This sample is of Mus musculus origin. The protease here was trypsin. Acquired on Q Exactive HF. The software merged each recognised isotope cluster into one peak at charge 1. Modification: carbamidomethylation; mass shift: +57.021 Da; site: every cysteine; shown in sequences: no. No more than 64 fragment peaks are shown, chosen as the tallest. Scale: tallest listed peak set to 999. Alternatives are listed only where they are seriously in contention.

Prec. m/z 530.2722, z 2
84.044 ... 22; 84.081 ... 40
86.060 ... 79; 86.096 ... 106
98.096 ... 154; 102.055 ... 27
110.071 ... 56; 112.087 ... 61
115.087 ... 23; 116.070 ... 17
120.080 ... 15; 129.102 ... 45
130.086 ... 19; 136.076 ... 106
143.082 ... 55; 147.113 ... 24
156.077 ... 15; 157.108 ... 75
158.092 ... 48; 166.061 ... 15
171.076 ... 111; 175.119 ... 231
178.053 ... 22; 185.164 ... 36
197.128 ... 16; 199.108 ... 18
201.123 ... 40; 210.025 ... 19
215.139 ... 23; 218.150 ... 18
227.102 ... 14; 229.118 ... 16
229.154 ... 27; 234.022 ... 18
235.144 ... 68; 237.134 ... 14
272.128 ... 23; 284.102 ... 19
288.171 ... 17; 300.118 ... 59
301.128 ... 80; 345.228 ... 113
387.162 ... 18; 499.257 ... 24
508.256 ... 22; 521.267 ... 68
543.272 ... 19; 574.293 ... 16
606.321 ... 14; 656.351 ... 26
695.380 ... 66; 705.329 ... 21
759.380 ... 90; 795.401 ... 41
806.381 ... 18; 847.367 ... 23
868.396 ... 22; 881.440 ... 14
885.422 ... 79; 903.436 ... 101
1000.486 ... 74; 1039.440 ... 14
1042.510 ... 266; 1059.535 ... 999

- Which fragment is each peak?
  y1 +R (175.119) | y6 (574.293) | y7 +M (705.329) | y8 +T (806.381) | y9 +P (903.436) | b5 (543.272) | b6 +I (656.351) | b9 +GGD (885.422) | y1-H2O (157.108) | y1-NH3 (158.092) | y4-NH3 (387.162) | y5-H2O (499.257) | b2-NH3 (237.134) | b9-NH3 (868.396) | precursor-H2O++ (521.267) | precursor (1059.535) | immonium L/I (86.096) | immonium R-NH3 (112.087)

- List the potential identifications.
  RPTMGIGGDR (prob. 99%)

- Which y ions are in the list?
  y1, y6, y7, y8 and y9.

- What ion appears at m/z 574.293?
  The peak at m/z 574.293 belongs to y6, i.e. the last 6 residues (GIGGDR), charge 1+.

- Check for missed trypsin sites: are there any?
  No site was missed.

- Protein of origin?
  EF-hand domain-containing protein 1 (Efhc1, Q9D9T8), residues 42 to 51.